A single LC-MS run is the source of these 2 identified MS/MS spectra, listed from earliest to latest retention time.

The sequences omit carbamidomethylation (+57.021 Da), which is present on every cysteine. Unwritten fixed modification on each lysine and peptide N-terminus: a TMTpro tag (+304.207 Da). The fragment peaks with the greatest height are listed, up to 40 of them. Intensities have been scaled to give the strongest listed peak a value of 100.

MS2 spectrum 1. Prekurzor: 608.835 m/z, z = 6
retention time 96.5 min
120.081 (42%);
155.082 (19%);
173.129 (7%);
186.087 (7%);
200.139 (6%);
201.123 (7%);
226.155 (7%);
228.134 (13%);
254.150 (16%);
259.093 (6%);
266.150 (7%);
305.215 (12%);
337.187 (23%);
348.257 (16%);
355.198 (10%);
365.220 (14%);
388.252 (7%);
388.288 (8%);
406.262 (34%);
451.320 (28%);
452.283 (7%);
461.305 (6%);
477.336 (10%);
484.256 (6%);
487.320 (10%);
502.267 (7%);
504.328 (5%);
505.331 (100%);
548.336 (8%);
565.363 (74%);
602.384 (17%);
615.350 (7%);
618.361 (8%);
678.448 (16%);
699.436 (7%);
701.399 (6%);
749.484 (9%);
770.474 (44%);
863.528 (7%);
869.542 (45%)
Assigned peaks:
ion	m/z
y1 +K	451.320
y2 +N	565.363
y3 +I	678.448
y4 +A	749.484
y5 +N	863.528
b1 +T	406.262
b2 +V	505.331
b3 +P	602.384
b4 +P	699.436
b5 +A	770.474
b6 +V	869.542
y2-NH3	548.336
b2-H2O	487.320
a2	477.336
int. PG	155.082
int. VT-CO	173.129
int. GQ	186.087
int. IN-CO	200.139
int. VT	201.123
int. IN	228.134
int. VPG	254.150
int. EE	259.093
int. PPA	266.150
int. PGVT	355.198
int. VPPA	365.220
int. PGVTF	502.267
int. PGVTFL	615.350
immonium F	120.081
cleaved tag	305.215
Match: TVPPAVPGVTFLSGGQSEEEASINLNAINK
Probability: 0.90
Residues the ladder does not order: P7-L25

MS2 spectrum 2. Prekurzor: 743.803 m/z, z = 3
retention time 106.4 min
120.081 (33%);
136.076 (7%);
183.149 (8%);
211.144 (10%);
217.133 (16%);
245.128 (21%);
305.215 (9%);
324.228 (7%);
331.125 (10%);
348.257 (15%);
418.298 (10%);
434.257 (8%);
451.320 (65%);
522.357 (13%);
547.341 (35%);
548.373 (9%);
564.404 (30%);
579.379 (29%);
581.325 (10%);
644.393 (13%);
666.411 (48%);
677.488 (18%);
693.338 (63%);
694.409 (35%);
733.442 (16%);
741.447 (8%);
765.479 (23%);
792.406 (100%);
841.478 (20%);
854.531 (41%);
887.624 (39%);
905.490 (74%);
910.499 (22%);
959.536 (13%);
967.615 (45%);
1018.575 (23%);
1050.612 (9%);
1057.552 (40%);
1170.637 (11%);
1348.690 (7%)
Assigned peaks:
ion	m/z
y1 +K	451.320
y2 +I	564.404
y3 +L	677.488
y5 +PL	887.624
b1 +L	418.298
b2 +E	547.341
b3 +P	644.393
b4 +P	741.447
b5 +L	854.531
b6 +I	967.615
int. PLI	324.228
immonium F	120.081
cleaved tag	305.215
Match: LEPPLIPFMPLLIK
Probability: 0.99
Protein: Rap guanine nucleotide exchange factor 4 (Rapgef4, Q9Z1C7)
Residues the ladder does not order: P7-M9, P10-L11

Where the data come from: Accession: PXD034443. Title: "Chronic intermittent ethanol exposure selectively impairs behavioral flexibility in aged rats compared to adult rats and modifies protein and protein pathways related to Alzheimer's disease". Sample organism: Rattus norvegicus. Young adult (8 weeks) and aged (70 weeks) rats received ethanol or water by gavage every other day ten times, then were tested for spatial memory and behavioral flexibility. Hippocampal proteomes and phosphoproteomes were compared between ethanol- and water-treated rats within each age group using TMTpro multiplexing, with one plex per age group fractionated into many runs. Sample conditions: material: hippocampus; time: aged (70 weeks old at start); tmt mix: ethanol gavage and water gavage rats; fraction: 6. The protein sample was treated with trypsin for digestion. Analysis was carried out on Q Exactive HF.